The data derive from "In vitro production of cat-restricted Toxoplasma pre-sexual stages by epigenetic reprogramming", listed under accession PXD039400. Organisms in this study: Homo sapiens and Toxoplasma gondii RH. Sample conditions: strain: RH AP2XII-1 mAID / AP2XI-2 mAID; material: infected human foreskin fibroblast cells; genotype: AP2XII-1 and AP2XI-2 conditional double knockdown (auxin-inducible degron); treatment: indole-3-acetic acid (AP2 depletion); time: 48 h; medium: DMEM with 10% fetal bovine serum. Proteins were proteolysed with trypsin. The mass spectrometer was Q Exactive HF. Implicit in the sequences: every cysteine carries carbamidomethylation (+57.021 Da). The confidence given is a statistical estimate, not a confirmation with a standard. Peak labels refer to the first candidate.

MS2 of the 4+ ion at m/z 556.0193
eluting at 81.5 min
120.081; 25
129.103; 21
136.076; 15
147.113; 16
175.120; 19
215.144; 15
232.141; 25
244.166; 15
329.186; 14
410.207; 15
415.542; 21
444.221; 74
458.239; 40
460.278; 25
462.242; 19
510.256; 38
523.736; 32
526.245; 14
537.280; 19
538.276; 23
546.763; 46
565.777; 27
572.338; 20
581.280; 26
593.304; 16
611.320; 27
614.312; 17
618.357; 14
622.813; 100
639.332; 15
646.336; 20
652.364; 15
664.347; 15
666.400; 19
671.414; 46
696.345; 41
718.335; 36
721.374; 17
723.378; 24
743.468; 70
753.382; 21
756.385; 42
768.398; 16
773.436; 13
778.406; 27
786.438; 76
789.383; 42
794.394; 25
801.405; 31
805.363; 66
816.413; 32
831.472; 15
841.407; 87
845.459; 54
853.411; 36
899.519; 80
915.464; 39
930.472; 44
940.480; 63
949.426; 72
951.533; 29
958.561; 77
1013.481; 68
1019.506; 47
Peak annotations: 622.813 y11 2+, 444.221 y4, 805.363 y7, 1019.506 y9, 696.345 y12 2+, 510.256 y9 2+, 718.335 y6, 565.777 y10-NH3 2+, 581.280 y5, 232.141 y2, 120.081 Imm-F, 415.542 y11 3+, 175.120 y1, 664.347 internal-PQTISH, 410.207 b4-H2O
Potential peptides:
* ELGQCEIFPQTISHHPN(deam)GR [95%]
Mods: deamidation on N17
Molecular formula: C95H145N29O31S
Monoisotopic mass: 2220.0382 Da
Precursor mass error: +4.4 ppm
Explained intensity: 26%
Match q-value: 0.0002